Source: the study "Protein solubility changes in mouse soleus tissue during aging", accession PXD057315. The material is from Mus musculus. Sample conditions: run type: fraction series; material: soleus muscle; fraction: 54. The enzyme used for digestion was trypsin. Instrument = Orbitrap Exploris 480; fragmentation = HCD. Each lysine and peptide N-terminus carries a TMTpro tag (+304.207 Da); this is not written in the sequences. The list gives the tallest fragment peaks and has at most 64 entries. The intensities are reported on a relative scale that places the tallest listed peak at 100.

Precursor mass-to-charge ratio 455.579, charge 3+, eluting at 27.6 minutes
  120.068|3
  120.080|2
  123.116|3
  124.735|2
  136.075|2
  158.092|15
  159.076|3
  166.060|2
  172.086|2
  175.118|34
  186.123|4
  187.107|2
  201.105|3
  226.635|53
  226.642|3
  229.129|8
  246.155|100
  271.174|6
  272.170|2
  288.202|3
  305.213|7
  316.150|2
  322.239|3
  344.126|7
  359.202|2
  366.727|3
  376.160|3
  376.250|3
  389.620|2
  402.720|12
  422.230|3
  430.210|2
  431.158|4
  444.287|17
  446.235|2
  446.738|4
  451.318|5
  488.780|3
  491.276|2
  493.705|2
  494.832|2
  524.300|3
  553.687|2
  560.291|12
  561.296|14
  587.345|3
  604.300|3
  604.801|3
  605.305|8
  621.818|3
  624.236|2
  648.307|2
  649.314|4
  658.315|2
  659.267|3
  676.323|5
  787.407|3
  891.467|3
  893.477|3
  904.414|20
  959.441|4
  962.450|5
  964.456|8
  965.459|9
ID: RPMDSLDAR (confidence 99%)
Backbone bonds with an ion: 6 of 8 | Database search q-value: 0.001 | Source protein: Signal transducer and activator of transcription 5A (Stat5a, P42230) | Location: 769-777 | Species: Mus musculus | Neutral mass: 1363.715 Da | Order not shown by the fragments: P2-M3, L6-D7
Peak labels:
  120.068|3 "none"
  120.080|2 "none"
  123.116|3 "none"
  124.735|2 "none"
  136.075|2 "none"
  158.092|15 "y1-NH3"
  159.076|3 "none"
  166.060|2 "none"
  172.086|2 "none"
  175.118|34 "y1"
  186.123|4 "none"
  187.107|2 "none"
  201.105|3 "none"
  226.635|53 "none"
  226.642|3 "none"
  229.129|8 "y2-NH3"
  246.155|100 "y2"
  271.174|6 "b2-NH3²⁺"
  272.170|2 "none"
  288.202|3 "none"
  305.213|7 "tag ion"
  316.150|2 "int(DSL)"
  322.239|3 "none"
  344.126|7 "int(PMD)"
  359.202|2 "none"
  366.727|3 "none"
  376.160|3 "none"
  376.250|3 "none"
  389.620|2 "none"
  402.720|12 "b4²⁺"
  422.230|3 "none"
  430.210|2 "none"
  431.158|4 "int(PMDS)"
  444.287|17 "none"
  446.235|2 "b5²⁺"
  446.738|4 "none"
  451.318|5 "none"
  488.780|3 "none"
  491.276|2 "none"
  493.705|2 "none"
  494.832|2 "none"
  524.300|3 "none"
  553.687|2 "none"
  560.291|12 "b7²⁺"
  561.296|14 "y5"
  587.345|3 "none"
  604.300|3 "none"
  604.801|3 "none"
  605.305|8 "none"
  621.818|3 "none"
  624.236|2 "none"
  648.307|2 "none"
  649.314|4 "none"
  658.315|2 "y6-H2O"
  659.267|3 "int(PMDSLD)"
  676.323|5 "y6"
  787.407|3 "b4-NH3"
  891.467|3 "b5"
  893.477|3 "none"
  904.414|20 "y8"
  959.441|4 "none"
  962.450|5 "none"
  964.456|8 "none"
  965.459|9 "none"